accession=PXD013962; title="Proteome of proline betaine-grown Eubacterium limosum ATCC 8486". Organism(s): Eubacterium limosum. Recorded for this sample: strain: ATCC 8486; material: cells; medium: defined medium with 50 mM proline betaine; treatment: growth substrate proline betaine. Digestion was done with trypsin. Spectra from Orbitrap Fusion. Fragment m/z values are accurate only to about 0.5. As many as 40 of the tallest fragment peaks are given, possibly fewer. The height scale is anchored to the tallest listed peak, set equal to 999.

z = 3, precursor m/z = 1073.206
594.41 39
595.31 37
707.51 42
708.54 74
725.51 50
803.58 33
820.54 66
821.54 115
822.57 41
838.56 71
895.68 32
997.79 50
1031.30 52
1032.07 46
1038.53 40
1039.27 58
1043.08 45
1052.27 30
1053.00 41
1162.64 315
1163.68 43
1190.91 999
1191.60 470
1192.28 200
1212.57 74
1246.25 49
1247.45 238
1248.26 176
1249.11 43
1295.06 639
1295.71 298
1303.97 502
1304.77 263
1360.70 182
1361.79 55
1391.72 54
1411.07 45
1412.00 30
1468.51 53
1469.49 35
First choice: LGINTILLGPLFSSVSHGYDTTDYYTVDR (good)
Explained intensity: 51% | Backbone bonds with an ion: 5 of 28 | Protein match: tRNA-specific adenosine deaminase (tadA, A0AAC9QYI6) | Location: 46-74 | Precursor neutral mass: 3216.596 Da
Fragment assignments: b6-18 = 594.41 | b7 = 725.51 | b8-18 = 820.54 | b8-17 = 821.54 | b8-17 iso1 = 822.57 | b8 = 838.56 | b20^2+ = 1043.08 | y21^2+ = 1190.91 | y22^2+ = 1247.45 | y23-17^2+ or y23-18^2+ = 1295.06 | y23^2+ = 1303.97 | y12 = 1468.51 | y12 iso1 = 1469.49